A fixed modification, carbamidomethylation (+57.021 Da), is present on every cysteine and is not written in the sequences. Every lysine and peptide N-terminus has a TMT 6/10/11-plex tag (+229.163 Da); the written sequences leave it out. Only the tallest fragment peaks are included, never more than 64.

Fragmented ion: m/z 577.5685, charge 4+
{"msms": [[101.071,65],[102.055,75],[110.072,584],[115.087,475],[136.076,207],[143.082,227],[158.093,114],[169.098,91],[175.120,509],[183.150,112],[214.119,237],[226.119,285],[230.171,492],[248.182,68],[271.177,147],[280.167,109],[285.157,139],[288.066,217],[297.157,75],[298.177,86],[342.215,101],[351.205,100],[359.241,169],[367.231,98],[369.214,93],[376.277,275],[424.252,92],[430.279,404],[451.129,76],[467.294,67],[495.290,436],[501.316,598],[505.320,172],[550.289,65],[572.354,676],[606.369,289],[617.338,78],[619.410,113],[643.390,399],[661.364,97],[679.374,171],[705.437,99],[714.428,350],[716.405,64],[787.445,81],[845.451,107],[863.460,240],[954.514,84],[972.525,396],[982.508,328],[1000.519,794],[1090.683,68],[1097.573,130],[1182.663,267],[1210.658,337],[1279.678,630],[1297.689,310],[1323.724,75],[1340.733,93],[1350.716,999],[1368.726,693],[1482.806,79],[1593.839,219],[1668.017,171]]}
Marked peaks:
- y1 +R, 175.120
- y3 +AL, 359.241
- y4 +A, 430.279
- y5 +A, 501.316
- y6 +A, 572.354
- y7 +A, 643.390
- y8 +A, 714.428
- b1 +H, 367.231
- b2 +G, 424.252
- b3 +A, 495.290
- b5 +PS, 679.374
- b7 +PS, 863.460
- b8 +H, 1000.519
- b9 +P, 1097.573
- b10 +I, 1210.658
- b11 +S, 1297.689
- b12 +A, 1368.726
- b14 +PQ, 1593.839
- y1-NH3, 158.093
- y2-NH3, 271.177
- y3-NH3, 342.215
- b5-H2O, 661.364
- b7-H2O, 845.451
- b8-H2O, 982.508
- b11-H2O, 1279.678
- b12-H2O, 1350.716
- a3, 467.294
- a8, 972.525
- a10, 1182.663
- a12, 1340.733
- internal AA-CO, 115.087
- internal AA, 143.082
- internal AP, 169.098
- internal AAA, 214.119
- internal PQ, 226.119
- internal PIS-H2O, 280.167
- internal AAAA, 285.157
- internal APQ, 297.157
- internal PIS, 298.177
- internal PISA, 369.214
- imm Q, 101.071
- imm H, 110.072
- intact tag, 230.171
Likeliest peptide: HGAPSPSHPISAPQAAAAAALR [0.99]
Formula: C98[13C]4H164N31[15N]O29
Calculated mass: 2306.2447 Da
Error: +0.1 ppm
Precursor neutral mass: 2306.245 Da

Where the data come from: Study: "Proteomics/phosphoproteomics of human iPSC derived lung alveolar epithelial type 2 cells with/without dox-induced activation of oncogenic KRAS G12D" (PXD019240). Material from Homo sapiens was analysed. Conditions of this sample: strain: iPSC line with NKX2-1 GFP and SFTPC tdTomato reporters; material: iPSC-derived alveolar epithelial type 2 cells; genotype: doxycycline-inducible KRAS G12D in AAVS1; extract: whole proteome; tmt mix: doxycycline vs vehicle. Enzyme: trypsin. Run on Q Exactive HF-X. These are deconvoluted peaks, so an ion of higher charge, the precursor included, can appear at its 1+ m/z.